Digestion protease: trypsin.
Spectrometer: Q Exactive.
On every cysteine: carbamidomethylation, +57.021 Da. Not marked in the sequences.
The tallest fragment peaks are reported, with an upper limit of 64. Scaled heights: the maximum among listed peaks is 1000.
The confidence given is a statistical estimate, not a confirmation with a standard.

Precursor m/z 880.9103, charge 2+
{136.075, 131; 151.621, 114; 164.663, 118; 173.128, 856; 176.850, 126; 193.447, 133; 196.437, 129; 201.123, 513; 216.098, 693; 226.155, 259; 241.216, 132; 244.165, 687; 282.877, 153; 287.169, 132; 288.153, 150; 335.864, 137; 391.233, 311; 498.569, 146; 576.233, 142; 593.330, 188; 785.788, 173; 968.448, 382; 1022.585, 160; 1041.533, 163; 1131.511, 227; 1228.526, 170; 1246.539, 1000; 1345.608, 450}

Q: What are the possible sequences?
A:
1. SLSQVDYSCQTTFPK (99%)

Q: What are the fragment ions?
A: imm(Y) at 136.08, a2 at 173.13, b2 at 201.12, internal SQ at 216.10, y2-H2O at 226.16, y2 at 244.17, b3 at 288.15, y3 at 391.23, y5 at 593.33, y8 at 968.45, y9 at 1131.51, y10-H2O at 1228.53, y10 at 1246.54, y11 at 1345.61

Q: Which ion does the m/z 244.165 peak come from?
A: m/z 244.165: y2, the last 2 residues (PK), charge 1+.

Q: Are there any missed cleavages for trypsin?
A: There are none.

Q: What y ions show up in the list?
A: y2, y3, y5, y8, y9, y10 and y11.

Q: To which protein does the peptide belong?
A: VWFD domain-containing protein (A0A671UB16), residues 604 to 618.